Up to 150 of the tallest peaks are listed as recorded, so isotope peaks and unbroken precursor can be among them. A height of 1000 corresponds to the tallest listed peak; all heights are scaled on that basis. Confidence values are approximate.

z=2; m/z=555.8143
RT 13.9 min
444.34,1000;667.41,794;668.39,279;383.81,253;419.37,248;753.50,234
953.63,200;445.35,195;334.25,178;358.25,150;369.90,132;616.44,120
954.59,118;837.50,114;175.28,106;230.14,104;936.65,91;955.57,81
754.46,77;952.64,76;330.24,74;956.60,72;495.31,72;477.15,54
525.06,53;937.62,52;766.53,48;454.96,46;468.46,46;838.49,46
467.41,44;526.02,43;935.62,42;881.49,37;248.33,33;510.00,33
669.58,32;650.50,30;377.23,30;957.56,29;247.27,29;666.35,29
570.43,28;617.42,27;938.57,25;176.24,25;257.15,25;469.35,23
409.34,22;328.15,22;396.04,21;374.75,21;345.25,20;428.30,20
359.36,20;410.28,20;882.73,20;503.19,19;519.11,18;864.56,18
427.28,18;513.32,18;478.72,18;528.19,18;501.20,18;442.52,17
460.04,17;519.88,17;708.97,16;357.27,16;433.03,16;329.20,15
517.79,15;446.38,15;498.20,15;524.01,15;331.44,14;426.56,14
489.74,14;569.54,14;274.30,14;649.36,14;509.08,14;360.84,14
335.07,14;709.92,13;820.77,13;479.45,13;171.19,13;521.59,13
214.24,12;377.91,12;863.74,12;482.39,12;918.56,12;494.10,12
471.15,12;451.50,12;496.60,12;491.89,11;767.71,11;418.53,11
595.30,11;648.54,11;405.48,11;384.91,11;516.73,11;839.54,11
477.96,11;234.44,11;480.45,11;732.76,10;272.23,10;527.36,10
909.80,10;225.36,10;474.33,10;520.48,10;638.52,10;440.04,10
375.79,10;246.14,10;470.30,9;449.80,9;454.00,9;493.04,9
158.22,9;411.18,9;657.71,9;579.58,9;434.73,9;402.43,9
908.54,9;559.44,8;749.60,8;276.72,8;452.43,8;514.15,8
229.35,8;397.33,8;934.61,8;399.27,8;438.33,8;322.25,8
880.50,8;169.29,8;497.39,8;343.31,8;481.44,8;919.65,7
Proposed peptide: [TMT6plex]-QHGDVAVR - 99%
Precursor mass error: -0.4 ppm
Cleavages seen: 6 of 7
Organism: Pelagomonas calceolata
Precursor neutral mass: 1109.614 Da
Annotated peaks: [(175.28, "y1"), (257.15, "y2-NH3"), (330.24, "a1"), (334.25, "b4 2+"), (345.25, "y3"), (358.25, "b1"), (359.36, "b1 isotope"), (377.23, "y7 2+"), (383.81, "b5 2+"), (419.37, "b6 2+"), (444.34, "y4"), (445.35, "y4 isotope"), (467.41, "a2"), (495.31, "b2"), (616.44, "y6"), (617.42, "y6 isotope"), (667.41, "b4"), (668.39, "b4 isotope"), (753.50, "y7"), (754.46, "y7 isotope"), (766.53, "b5"), (767.71, "b5 isotope"), (837.50, "b6"), (838.49, "b6 isotope"), (936.65, "b7"), (937.62, "b7 isotope")]

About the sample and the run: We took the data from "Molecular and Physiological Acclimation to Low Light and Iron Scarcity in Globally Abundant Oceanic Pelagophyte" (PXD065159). Taxonomy: Pelagomonas calceolata. The protease here was trypsin. Measured on LTQ Orbitrap Velos (CID). Fragment masses are of low resolution, good to about 0.5 m/z.